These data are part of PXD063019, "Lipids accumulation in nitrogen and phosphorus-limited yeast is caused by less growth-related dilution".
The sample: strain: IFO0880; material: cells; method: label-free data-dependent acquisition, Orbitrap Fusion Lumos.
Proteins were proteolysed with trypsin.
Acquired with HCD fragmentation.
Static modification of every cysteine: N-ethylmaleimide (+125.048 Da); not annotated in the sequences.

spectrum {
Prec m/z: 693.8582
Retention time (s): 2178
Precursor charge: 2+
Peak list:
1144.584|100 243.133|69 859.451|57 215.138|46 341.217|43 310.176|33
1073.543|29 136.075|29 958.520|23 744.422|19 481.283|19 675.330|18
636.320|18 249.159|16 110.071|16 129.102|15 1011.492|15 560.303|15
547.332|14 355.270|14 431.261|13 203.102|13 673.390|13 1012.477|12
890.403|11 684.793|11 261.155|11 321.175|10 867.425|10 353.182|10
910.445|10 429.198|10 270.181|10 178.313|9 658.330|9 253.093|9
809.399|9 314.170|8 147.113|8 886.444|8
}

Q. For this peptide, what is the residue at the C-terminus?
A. Lysine, i.e. K.

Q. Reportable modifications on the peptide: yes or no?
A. The answer is no.

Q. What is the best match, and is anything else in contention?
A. LEADVDALEVANK (firm, 99%)

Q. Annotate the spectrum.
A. 129.102 is y1-H2O, 147.113 is y1, 215.138 is a2, 243.133 is b2, 261.155 is y2, 314.170 is b3, 429.198 is b4, 431.261 is y4, 560.303 is y5, 673.390 is y6, 744.422 is y7, 809.399 is b8-H2O, 859.451 is y8, 958.520 is y9, 1073.543 is y10, 1144.584 is y11